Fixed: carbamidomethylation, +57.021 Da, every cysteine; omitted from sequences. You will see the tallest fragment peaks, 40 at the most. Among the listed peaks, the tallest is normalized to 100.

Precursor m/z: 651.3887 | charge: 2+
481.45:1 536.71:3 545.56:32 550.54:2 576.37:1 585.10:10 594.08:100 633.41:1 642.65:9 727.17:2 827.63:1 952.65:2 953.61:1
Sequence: DPHGIRPLVLGK - highly likely
Theoretical neutral mass: 1300.7616 Da; Share of listed intensity explained: 87%; Backbone bonds with an ion: 3 of 11; Organism: Chlamydomonas reinhardtii
Peak assignments: y10(2+) (545.56), y11(2+) (594.08), p-18(2+) (642.65), y9 (952.65), y9 13C (953.61)

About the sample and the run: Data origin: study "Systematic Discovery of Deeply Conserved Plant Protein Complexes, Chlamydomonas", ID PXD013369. In terms of species, the sample is from Chlamydomonas reinhardtii. The sample: run type: fraction series; strain: UTEX 2337 (cell wall-less); material: whole cells; extract: nuclear extract (CelLytic PN kit); method: size exclusion fractionation (BioSep-SEC-s4000), Orbitrap Fusion; fraction: 27. Digestion protease: trypsin. Fragment masses are of low resolution, good to about 0.5 m/z.